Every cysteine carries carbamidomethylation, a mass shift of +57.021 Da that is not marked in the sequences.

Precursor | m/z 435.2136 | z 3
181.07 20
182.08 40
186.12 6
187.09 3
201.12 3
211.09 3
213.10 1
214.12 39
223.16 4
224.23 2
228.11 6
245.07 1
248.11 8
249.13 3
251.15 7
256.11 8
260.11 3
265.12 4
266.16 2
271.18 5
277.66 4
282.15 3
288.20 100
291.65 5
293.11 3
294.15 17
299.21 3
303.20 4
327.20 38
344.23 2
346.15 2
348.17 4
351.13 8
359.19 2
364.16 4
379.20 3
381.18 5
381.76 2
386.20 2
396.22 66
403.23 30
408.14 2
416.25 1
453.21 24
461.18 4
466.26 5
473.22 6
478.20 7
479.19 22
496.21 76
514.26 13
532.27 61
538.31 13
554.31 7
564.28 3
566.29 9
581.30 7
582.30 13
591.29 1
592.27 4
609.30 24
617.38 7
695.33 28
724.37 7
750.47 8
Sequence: (carb)-HISDLYEDLR (0.99)
Calculated mass: 1302.6204 Da
Error: -1.1 ppm
Bonds covered: 8 of 9
Protein match: Plectin (PLEC, Q15149)
Taxon: Homo sapiens
Measured neutral mass: 1302.619 Da
Residues whose order the peaks leave open: L9-R10
Ion assignments:
181.07  b1
201.12  IS internal
245.07  ED internal
265.12  YE-CO internal
266.16  a2
271.18  y2-NH3
288.20  y2
293.11  YE internal
294.15  b2
348.17  y5(2+)
381.18  b3
386.20  y3-NH3
403.23  y3
408.14  YED internal
478.20  b4-H2O
496.21  b4
514.26  y4-H2O
532.27  y4
581.30  a5
591.29  b5-H2O
609.30  b5
695.33  y5

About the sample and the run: The biological source of the sample is Homo sapiens. Sample details: strain: BT-474; material: cultured breast cancer cells; extract: full proteome, hydrophilic strong anion exchange fractionation; fraction: 21. The digestion used trypsin. The technique used to fragment the peptides was HCD.